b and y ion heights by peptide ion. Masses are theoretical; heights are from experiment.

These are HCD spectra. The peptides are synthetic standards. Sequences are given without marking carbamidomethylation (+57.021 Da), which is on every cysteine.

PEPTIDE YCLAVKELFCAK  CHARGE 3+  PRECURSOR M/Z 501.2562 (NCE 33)
#1 147.113  36 y1
#2 218.150  35 y2
#3 263.128  2 y4++
#4 319.670  2 y5++
#5 324.101  57 b2
#6 378.181  43 y3
#7 432.718  2 b7++
#8 437.185  21 b3
#9 448.239  47 y7++
#10 497.773  25 y8++
#11 508.222  15 b4
#12 525.249  59 y4
#13 533.292  50 y9++
#14 589.834  88 y10++
#15 607.291  5 b5
#16 638.333  58 y5
#17 669.849  100 y11++
#18 767.376  90 y6
#19 864.428  4 b7
#20 895.471  64 y7
#21 994.539  26 y8
#22 1065.576  29 y9
#23 1178.660  1 y10

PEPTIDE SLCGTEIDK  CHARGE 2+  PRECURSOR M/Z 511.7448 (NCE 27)
#1 147.113  7 y1
#2 201.123  27 b2
#3 262.140  7 y2
#4 361.154  6 b3
#5 375.224  5 y3
#6 411.687  47 y7++
#7 418.175  1 b4
#8 468.229  6 y8++
#9 504.266  5 y4
#10 605.314  5 y5
#11 648.266  1 b6
#12 662.336  42 y6
#13 822.366  100 y7
#14 935.450  1 y8

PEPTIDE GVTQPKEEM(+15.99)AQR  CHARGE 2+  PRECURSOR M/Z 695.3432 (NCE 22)
#1 157.097  12 b2
#2 175.119  8 y1
#3 258.145  14 b3
#4 386.203  15 b4
#5 502.745  35 y8++
#6 521.250  13 y4
#7 566.774  32 y9++
#8 617.298  52 y10++
#9 1004.483  100 y8
#10 1215.567  14 b11

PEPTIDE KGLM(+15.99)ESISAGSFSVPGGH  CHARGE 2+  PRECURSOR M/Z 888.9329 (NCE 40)
#1 156.077  71 y1
#2 213.098  31 y2
#3 270.120  27 y3
#4 299.208  3 b3
#5 367.172  100 y4
#6 466.241  3 y5
#7 553.273  1 y6
#8 575.286  2 b5
#9 662.318  3 b6
#10 775.402  3 b7
#11 844.395  2 y9
#12 862.434  3 b8
#13 1002.464  1 y11
#14 1077.525  2 b11

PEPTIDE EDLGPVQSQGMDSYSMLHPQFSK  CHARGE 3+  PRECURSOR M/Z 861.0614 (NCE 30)
#1 147.113  9 y1
#2 234.145  8 y2
#3 245.077  37 b2
#4 381.213  10 y3
#5 509.272  5 y4
#6 606.325  100 y5
#7 619.305  6 y10++
#8 743.383  32 y6
#9 814.366  22 y14++
#10 856.468  10 y7
#11 921.911  37 y16++
#12 985.940  19 y17++
#13 987.508  7 y8
#14 1074.540  26 y9
#15 1084.001  8 y19++
#16 1112.512  11 y20++
#17 1324.635  10 y11
#18 1439.662  8 y12

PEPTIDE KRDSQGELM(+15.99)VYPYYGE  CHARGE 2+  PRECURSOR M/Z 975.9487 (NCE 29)
#1 148.060  8 y1
#2 205.082  7 y2
#3 368.145  35 y3
#4 400.230  4 b3
#5 487.262  2 b4
#6 531.256  17 b9++
#7 580.790  20 b10++
#8 615.321  6 b5
#9 628.261  100 y5
#10 662.322  30 b11++
#11 672.342  2 b6
#12 710.848  22 b12++
#13 791.325  29 y6
#14 792.380  29 b13++
#15 801.385  9 b7
#16 873.911  19 b14++
#17 902.422  9 b15++
#18 914.469  8 b8
#19 1061.504  9 b9
#20 1160.573  20 b10
#21 1323.636  43 b11

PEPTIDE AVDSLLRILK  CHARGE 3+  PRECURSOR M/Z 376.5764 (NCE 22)
#1 147.113  4 y1
#2 171.113  9 b2
#3 260.197  1 y2
#4 286.140  1 b3
#5 321.737  1 y5++
#6 373.281  1 y3
#7 378.224  1 b7++
#8 378.279  2 y6++
#9 421.795  11 y7++
#10 479.308  100 y8++
#11 528.842  15 y9++
#12 642.466  3 y5
#13 755.550  2 y6
#14 842.582  1 y7
#15 957.609  1 y8